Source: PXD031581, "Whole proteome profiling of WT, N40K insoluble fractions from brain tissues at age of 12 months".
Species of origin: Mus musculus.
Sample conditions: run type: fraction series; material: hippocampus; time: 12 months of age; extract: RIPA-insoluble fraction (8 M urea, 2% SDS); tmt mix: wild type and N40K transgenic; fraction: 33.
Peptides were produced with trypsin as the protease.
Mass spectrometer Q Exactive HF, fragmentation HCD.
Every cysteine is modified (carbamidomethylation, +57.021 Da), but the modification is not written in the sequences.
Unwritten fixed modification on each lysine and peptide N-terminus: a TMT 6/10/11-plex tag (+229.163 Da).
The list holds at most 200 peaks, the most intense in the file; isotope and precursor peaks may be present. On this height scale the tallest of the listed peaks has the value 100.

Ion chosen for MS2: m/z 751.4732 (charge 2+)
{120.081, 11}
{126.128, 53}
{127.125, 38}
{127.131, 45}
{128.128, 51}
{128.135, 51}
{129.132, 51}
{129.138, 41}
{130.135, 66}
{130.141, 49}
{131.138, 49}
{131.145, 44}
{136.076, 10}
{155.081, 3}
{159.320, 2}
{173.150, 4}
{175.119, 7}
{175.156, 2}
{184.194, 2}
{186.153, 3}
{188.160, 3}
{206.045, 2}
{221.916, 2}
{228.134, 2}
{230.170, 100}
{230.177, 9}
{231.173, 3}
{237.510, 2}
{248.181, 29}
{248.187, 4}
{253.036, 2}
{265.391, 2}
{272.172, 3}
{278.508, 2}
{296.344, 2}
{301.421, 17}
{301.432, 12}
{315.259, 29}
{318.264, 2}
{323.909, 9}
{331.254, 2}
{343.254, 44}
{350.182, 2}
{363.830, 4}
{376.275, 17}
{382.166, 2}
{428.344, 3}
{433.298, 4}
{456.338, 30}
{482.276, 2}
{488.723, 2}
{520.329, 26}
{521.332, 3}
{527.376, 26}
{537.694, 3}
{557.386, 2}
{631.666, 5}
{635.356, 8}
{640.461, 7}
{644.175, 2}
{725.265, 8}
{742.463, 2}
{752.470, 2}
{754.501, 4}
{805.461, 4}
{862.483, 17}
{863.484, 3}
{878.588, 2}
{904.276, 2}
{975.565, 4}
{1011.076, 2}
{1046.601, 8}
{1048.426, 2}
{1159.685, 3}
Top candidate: IIALGGLDSGK (firm, 99%)
Modified residues: only the fixed ones; Precursor error: +2.5 ppm; Order taken from the database: none
Annotated peaks: 376.28 [y1] | 433.30 [y2] | 520.33 [y3] | 635.36 [y4] | 805.46 [y6] | 862.48 [y7] | 975.57 [y8] | 1046.60 [y9] | 1159.69 [y10] | 343.25 [b1] | 456.34 [b2] | 527.38 [b3] | 640.46 [b4] | 754.50 [b6] | 315.26 [a1] | 428.34 [a2] | 742.46 [precursor-H2O^2+] | 228.13 [internal LGG] | 230.17 [cleaved tag] | 126.13 [tag reporter] | 127.13 [tag reporter] | 127.13 [tag reporter] | 128.13 [tag reporter] | 128.14 [tag reporter] | 129.13 [tag reporter] | 129.14 [tag reporter] | 130.14 [tag reporter] | 130.14 [tag reporter] | 131.14 [tag reporter] | 131.15 [tag reporter] | 231.17 [cleaved tag isotope] | 521.33 [y3 isotope] | 863.48 [y7 isotope]